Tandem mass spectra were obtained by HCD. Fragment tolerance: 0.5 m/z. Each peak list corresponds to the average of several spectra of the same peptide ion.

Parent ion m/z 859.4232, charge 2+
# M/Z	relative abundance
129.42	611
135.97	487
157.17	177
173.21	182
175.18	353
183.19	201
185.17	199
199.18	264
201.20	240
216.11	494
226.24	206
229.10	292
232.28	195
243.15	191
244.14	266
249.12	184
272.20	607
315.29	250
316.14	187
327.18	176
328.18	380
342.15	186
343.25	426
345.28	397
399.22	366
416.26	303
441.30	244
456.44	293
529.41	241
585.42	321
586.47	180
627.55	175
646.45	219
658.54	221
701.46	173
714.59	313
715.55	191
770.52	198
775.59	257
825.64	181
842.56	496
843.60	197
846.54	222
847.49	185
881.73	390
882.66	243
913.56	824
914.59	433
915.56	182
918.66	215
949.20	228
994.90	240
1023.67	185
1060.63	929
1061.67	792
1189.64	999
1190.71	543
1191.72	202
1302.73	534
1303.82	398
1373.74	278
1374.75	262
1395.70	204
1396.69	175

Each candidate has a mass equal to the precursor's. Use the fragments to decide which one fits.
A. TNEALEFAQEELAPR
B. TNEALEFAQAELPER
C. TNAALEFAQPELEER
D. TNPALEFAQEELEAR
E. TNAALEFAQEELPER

The answer is TNEALEFAQEELAPR, option A. The counts of b and y ions that match are 17 for A, 13 for B, 2 for C, 2 for D and 2 for E.

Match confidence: confident, 99%
Peaks accounted for: 157.17 y1-H2O; 175.18 y1; 199.18 b2-NH3; 216.11 b2; 272.20 y2; 327.18 b3-H2O; 328.18 b3-NH3; 343.25 y3; 345.28 b3; 399.22 b4-NH3; 416.26 b4; 456.44 y4; 529.41 b5; 585.42 y5; 714.59 y6; 715.55 y6+i; 842.56 y7; 843.60 y7+i; 913.56 y8; 914.59 y8+i; 1060.63 y9; 1061.67 y9+i; 1189.64 y10; 1190.71 y10+i; 1302.73 y11; 1303.82 y11+i; 1373.74 y12; 1374.75 y12+i